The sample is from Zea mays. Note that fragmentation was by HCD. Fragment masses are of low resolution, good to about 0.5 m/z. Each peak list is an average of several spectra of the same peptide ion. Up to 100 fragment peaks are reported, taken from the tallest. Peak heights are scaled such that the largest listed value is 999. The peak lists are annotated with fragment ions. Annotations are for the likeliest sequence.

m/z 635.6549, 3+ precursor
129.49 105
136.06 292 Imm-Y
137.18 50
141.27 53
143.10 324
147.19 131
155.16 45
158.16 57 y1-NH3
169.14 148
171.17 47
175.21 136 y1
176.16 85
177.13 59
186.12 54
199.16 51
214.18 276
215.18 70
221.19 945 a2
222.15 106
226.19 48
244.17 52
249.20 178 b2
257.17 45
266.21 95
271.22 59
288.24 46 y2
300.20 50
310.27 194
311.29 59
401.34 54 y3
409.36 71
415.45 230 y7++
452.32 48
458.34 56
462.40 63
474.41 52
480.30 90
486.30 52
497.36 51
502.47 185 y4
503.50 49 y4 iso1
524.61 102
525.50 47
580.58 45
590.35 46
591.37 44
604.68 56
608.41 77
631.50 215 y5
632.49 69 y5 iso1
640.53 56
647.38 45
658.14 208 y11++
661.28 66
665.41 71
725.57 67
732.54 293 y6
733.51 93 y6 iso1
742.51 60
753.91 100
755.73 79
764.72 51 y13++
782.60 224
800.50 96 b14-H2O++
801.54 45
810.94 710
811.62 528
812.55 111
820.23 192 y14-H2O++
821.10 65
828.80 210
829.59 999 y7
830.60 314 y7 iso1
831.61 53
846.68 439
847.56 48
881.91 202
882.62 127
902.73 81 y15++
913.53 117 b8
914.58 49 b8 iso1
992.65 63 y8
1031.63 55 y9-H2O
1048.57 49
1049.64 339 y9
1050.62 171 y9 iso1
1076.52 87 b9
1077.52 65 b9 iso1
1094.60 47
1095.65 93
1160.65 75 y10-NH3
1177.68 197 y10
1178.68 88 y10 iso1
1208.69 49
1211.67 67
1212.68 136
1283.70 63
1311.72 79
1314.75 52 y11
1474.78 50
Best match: TFENVHQGYPTETLLR, 99%
Mods: none; Molecular formula: C85H129N23O27; Calculated mass: 1903.9428 Da; Bonds covered: 14 of 15; Residues the ladder does not order: N4-V5